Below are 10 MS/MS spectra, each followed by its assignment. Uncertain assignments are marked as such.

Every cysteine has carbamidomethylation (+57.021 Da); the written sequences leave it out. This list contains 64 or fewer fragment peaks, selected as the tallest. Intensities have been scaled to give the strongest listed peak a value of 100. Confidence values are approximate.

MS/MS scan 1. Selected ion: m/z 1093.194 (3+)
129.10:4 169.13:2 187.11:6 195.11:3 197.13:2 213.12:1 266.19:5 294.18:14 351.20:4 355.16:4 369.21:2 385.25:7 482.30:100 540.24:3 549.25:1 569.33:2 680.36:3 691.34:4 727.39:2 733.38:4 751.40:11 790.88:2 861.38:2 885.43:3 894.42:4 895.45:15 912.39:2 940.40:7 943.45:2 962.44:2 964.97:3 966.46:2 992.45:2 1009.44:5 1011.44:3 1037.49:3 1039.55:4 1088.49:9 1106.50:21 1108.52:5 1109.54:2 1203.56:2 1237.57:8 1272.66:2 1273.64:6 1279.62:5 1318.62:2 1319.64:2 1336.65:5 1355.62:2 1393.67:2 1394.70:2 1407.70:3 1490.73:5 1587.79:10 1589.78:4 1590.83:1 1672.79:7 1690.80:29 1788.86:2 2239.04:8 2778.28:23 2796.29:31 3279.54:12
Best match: EDKPPLAPSGGTEGPEQPPPPCPSQTGSPPVGL
Estimated probability: 0.90
Runners-up: none in contention
Intensity explained: 67%
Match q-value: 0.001
Peak assignments: 169.13 (internal-PV-CO), 195.11 (internal-PP), 197.13 (internal-PV), 294.18 (internal-PPV), 351.20 (internal-PPVG), 355.16 (b3-H2O+), 369.21 (internal-LAPS), 385.25 (y4+), 482.30 (y5+), 549.25 (internal-PPPPC), 569.33 (y6+), 680.36 (b6+), 727.39 (y8+), 733.38 (b7-H2O+), 751.40 (b7+), 885.43 (b18-H2O++), 894.42 (b18++), 1039.55 (y11+), 1203.56 (b24-NH3++), 1279.62 (b13+), 1318.62 (b14-H2O+), 1336.65 (b14+), 1393.67 (y14+), 1490.73 (y15+), 1587.79 (y16+), 1672.79 (b17-H2O+), 1690.80 (b17+), 2239.04 (b22+), 2778.28 (b28-H2O+), 2796.29 (b28+)

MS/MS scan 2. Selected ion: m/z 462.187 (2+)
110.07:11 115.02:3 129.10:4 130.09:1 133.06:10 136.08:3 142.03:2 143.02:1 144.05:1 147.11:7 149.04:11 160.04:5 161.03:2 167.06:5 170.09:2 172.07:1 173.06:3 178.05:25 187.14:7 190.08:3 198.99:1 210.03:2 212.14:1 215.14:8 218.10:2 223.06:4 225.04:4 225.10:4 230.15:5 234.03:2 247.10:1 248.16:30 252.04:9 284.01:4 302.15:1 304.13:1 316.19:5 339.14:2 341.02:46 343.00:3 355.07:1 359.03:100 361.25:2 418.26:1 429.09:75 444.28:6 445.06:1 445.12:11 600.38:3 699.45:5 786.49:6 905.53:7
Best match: NMGGPYGGGN
Estimated probability: 0.75
Runners-up: none in contention
Peak assignments: 133.06 (y1+), 136.08 (Y immonium), 172.07 (y2-H2O+), 173.06 (y2-NH3+), 190.08 (y2+), 218.10 (a2+), 247.10 (y3+), 304.13 (y4+)

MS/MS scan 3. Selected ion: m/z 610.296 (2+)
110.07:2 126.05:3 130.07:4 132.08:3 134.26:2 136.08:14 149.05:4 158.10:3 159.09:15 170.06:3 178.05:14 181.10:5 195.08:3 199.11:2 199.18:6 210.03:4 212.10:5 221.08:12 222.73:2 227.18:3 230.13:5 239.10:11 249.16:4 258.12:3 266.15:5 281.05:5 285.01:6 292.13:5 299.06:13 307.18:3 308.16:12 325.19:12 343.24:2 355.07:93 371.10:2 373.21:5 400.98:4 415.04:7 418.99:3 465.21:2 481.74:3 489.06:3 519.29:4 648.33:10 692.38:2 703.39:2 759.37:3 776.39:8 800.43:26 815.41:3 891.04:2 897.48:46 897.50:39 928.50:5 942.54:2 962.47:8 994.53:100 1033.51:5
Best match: WAWQEGSVTR
Estimated probability: 0.85
Runners-up: none in contention
Intensity explained: 11%
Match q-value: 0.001
Peak assignments: 159.09 (W immonium), 230.13 (a2+), 258.12 (b2+), 481.74 (y8++), 519.29 (y5+), 648.33 (y6+), 759.37 (y7-NH3+), 776.39 (y7+), 962.47 (y8+), 1033.51 (y9+)

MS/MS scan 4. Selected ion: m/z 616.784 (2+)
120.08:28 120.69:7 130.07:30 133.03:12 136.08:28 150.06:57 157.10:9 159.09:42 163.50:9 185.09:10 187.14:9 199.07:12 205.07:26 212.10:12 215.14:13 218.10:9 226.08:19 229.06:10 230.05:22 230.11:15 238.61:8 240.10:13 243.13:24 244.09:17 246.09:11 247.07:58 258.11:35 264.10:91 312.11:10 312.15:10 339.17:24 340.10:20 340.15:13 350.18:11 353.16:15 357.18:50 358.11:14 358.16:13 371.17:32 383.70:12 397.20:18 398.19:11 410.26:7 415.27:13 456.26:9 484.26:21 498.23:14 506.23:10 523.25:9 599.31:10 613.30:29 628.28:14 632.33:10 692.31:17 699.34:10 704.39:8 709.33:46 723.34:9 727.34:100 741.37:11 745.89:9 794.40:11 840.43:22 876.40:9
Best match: QEVPSWLENM
Estimated probability: 0.99
Runners-up: none in contention
Intensity explained: 64%
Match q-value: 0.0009
Peak assignments: 150.06 (y1+), 157.10 (internal-PS-CO), 159.09 (W immonium), 185.09 (internal-PS), 215.14 (internal-LE-CO), 226.08 (internal-EN-H2O), 230.11 (a2+), 240.10 (b2-H2O+), 243.13 (internal-LE), 244.09 (internal-EN), 246.09 (y2-H2O+), 247.07 (y2-NH3+), 258.11 (b2+), 264.10 (y2+), 339.17 (b3-H2O+), 340.15 (b3-NH3+), 353.16 (internal-PSW-H2O), 357.18 (b3+), 371.17 (internal-PSW), 484.26 (internal-PSWL), 506.23 (y4+), 523.25 (b5-H2O+), 613.30 (internal-PSWLE), 692.31 (y5+), 699.34 (a6+), 709.33 (b6-H2O+), 727.34 (b6+), 840.43 (b7+), 876.40 (y7+)

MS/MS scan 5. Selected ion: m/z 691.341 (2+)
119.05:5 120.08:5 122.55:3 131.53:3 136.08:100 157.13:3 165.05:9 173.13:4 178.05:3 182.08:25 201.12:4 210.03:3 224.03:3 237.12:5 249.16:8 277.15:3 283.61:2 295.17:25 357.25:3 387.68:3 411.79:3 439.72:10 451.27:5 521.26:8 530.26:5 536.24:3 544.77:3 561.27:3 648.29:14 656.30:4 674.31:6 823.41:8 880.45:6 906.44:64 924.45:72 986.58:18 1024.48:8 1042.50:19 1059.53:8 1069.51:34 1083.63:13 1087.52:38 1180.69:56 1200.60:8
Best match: SLLHSNGNTYLY
Estimated probability: 0.99
Runners-up: none in contention
Intensity explained: 63%
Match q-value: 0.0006
Peak assignments: 136.08 (Y immonium), 173.13 (a2+), 182.08 (y1+), 201.12 (b2+), 277.15 (y2-H2O+), 295.17 (y2+), 451.27 (b4+), 823.41 (b8+), 906.44 (b9-H2O+), 924.45 (b9+), 1059.53 (a10+), 1069.51 (b10-H2O+), 1087.52 (b10+), 1200.60 (b11+)

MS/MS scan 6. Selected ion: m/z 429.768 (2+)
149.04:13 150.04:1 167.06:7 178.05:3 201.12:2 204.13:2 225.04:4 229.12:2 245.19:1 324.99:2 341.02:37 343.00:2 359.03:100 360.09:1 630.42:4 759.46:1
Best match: VELSLLGK
Estimated probability: 0.70
Runners-up: none in contention
Peak assignments: 201.12 (a2+), 204.13 (y2+), 229.12 (b2+), 630.42 (y6+), 759.46 (y7+)

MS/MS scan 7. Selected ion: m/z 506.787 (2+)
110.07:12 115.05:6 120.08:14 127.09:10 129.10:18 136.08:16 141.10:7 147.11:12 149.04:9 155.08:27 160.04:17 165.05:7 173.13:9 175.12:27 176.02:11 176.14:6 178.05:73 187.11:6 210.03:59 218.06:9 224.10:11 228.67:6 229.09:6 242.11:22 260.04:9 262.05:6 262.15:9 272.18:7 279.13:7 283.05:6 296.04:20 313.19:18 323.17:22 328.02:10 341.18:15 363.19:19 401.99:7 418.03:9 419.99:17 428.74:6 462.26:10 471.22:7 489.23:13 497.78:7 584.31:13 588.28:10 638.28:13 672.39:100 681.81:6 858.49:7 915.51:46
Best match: PGSVPLVSEK
Estimated probability: 0.99
Runners-up: none in contention
Intensity explained: 42%
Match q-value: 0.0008
Peak assignments: 127.09 (a2+), 129.10 (y1-H2O+), 147.11 (y1+), 155.08 (b2+), 224.10 (b3-H2O+), 242.11 (b3+), 313.19 (a4+), 323.17 (b4-H2O+), 341.18 (b4+), 363.19 (y3+), 462.26 (y4+), 497.78 (p-H2O++), 672.39 (y6+), 858.49 (y8+), 915.51 (y9+)

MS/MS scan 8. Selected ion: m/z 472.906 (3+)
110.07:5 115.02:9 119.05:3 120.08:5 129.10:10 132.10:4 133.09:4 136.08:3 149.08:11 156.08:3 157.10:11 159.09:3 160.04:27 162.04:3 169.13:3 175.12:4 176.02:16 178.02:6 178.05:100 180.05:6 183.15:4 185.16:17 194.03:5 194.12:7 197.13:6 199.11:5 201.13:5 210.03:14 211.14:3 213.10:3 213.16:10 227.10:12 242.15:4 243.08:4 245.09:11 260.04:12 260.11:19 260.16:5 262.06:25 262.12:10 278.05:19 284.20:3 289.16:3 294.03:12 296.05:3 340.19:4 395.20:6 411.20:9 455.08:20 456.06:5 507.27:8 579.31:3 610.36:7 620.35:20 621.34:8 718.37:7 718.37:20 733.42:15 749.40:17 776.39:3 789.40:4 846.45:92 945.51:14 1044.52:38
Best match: MQLPSAAGLHPTGH
Estimated probability: 0.90
Runners-up: none in contention
Intensity explained: 13%
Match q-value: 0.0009
Peak assignments: 110.07 (H immonium), 156.08 (y1+), 213.10 (y2+), 243.08 (b2-NH3+), 260.11 (b2+), 395.20 (y8++), 411.20 (y4+), 579.31 (y12++), 718.37 (y7+), 789.40 (y8+), 1044.52 (y11+)

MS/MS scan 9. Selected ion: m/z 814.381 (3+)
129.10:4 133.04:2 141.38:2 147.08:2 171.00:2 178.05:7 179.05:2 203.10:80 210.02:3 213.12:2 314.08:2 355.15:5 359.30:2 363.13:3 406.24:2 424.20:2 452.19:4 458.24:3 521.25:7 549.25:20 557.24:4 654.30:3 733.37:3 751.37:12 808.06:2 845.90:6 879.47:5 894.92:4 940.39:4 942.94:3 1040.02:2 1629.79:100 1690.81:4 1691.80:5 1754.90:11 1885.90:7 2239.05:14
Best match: EDKPPLAPSGGTEGPEQPPPPCPS
Estimated probability: 0.60
Runners-up: none in contention
Peak assignments: 133.04 (C(cam) immonium), 203.10 (y2+), 363.13 (y3+), 452.19 (internal-PPPC), 549.25 (internal-PPPPC), 557.24 (y5+), 654.30 (y6+), 845.90 (b17++), 942.94 (b19++), 1040.02 (b21++), 1690.81 (b17+), 1691.80 (b17+ iso1), 2239.05 (b22+)

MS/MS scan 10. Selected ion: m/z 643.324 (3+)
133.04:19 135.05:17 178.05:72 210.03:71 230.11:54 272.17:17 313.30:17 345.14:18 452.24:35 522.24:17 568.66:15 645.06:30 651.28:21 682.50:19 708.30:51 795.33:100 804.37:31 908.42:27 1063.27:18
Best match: LIDNHQVTVISGETGCGK
Estimated probability: 0.90
Runners-up: none in contention
Intensity explained: 44%
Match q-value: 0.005
Peak assignments: 133.04 (C(cam) immonium), 345.14 (internal-GETG), 452.24 (b8-H2O++), 522.24 (y5+), 651.28 (y6+), 708.30 (y7+), 795.33 (y8+), 908.42 (y9+)

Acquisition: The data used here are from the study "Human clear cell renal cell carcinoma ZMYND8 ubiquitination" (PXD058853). Sample: Homo sapiens. The protease used was trypsin. The measurements were made on LTQ Orbitrap Elite. Peaks come from MaxQuant's processed lists, in which most multiply charged fragments are given as 1+.